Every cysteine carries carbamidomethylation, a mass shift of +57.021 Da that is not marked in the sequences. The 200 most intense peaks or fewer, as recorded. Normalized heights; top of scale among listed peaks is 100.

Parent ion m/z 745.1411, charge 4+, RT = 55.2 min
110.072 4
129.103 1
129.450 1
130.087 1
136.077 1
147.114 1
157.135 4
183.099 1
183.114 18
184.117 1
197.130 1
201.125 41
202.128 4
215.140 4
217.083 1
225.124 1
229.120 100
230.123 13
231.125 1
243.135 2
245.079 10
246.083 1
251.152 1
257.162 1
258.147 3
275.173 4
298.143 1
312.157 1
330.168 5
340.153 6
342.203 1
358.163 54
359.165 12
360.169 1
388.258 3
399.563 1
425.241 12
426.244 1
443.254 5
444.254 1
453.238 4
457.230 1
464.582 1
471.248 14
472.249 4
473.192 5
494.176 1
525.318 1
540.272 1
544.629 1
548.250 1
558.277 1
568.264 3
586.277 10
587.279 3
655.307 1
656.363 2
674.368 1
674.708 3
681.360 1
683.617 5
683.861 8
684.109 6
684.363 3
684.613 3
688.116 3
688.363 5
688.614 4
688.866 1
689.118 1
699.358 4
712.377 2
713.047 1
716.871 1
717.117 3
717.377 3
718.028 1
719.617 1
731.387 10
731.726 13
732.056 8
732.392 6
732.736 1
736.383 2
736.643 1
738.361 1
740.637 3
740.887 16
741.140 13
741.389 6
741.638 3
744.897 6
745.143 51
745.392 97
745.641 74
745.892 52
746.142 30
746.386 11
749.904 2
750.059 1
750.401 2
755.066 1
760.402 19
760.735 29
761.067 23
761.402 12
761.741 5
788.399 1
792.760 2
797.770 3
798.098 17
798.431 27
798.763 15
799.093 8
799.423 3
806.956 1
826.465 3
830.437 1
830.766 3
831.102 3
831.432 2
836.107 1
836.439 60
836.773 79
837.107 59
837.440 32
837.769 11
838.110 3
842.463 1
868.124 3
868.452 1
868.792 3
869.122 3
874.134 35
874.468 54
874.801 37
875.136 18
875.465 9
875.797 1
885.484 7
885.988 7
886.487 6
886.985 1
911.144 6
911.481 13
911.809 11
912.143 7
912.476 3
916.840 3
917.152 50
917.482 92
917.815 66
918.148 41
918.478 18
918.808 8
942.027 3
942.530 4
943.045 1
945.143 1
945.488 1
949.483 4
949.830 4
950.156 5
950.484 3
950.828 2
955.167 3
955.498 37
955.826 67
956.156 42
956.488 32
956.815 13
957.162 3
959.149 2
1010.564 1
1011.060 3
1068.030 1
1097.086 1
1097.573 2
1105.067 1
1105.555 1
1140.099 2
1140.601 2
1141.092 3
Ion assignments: y1+ +K (147.114) | y2+ +Q (275.173) | y3+ +L (388.258) | y4+ +H (525.318) | y5+ +M (656.363) | y7+ +GL (826.465) | y13++ (749.904) | y16++ +SAI (885.484) | y17++ +L (942.027) | y18++ +H (1010.564) | y19+++ +N[Deamidated] (712.377) | y20+++ +G (731.387) | y21++ +S (1140.099) | y21+++ (760.402) | y22+++ +L (798.098) | y23+++ +D (836.439) | y24+++ +L (874.134) | y25+++ +E (917.152) | y25++++ (688.116) | y26+++ +D (955.498) | y26++++ (716.871) | b2+ +LD (229.120) | b3+ +E (358.163) | b4+ +L (471.248) | b5+ +D (586.277) | b6+ +L (699.358) | b10++ (548.250) | b20+++ (718.028) | y1-H2O+ (129.103) | y1-NH3+ (130.087) | y2-H2O+ (257.162) | y2-NH3+ (258.147) | b3-H2O+ (340.153) | b4-H2O+ (453.238) | b5-H2O+ (568.264) | b20-NH3++ (1068.030) | a2+ (201.125) | a3+ (330.168) | a4+ (443.254) | a5+ (558.277) | precursor-H2O++++ (740.637) | precursor-NH3++++ (740.887) | precursor++++ (745.143) | int EL-CO (215.140) | int DE-CO (217.083) | int EL-H2O (225.124) | int EL (243.135) | int DE (245.079) | int HL (251.152) | int LDL (342.203) | int DELD (473.192) | imm(H) (110.072) | a2+ 13C (202.128) | b2+ 13C (230.123) | b2+ 13C2 (231.125) | int DE 13C (246.083) | b3+ 13C (359.165) | b3+ 13C2 (360.169) | a4+ 13C (444.254) | b4+ 13C (472.249) | b5+ 13C (587.279) | y25++++ 13C (688.363) | y25++++ 13C2 (688.614) | y25++++ 13C3 (688.866) | y26++++ 13C (717.117) | y20+++ 13C (731.726) | y20+++ 13C2 (732.056) | y20+++ 13C3 (732.392) | precursor-NH3++++ 13C (741.140) | precursor-NH3++++ 13C2 (741.389) | precursor-NH3++++ 13C3 (741.638) | precursor++++ 13C (745.392) | precursor++++ 13C2 (745.641) | precursor++++ 13C3 (745.892) | y13++ 13C (750.401) | y21+++ 13C (760.735) | y21+++ 13C2 (761.067) | y21+++ 13C3 (761.402) | y22+++ 13C (798.431) | y22+++ 13C2 (798.763) | y22+++ 13C3 (799.093) | y23+++ 13C (836.773) | y23+++ 13C2 (837.107) | y23+++ 13C3 (837.440) | y24+++ 13C (874.468) | y24+++ 13C2 (874.801) | y24+++ 13C3 (875.136) | y16++ 13C (885.988) | y16++ 13C2 (886.487) | y16++ 13C3 (886.985) | y25+++ 13C (917.482) | y25+++ 13C2 (917.815) | y25+++ 13C3 (918.148) | y17++ 13C (942.530) | y26+++ 13C (955.826) | y26+++ 13C2 (956.156) | y26+++ 13C3 (956.488) | y21++ 13C (1140.601)
Best match: LDELDLSGN[Deamidated]HLSAIRPGSFQGLMHLQK
Match confidence: 98%
Calculated monoisotopic mass: 2976.5127 Da; Cleavages seen: 18 of 26; Protein match: Leucine-rich repeat-containing protein 4C (LRRC4C, Q9HCJ2); Location: 221-247; Protein's organism: Homo sapiens; Residues the ladder does not order: S12-I14, R15-Q20, G21-L22

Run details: The sample was prepared from Homo sapiens. The sample was digested using trypsin. Frag. method: HCD.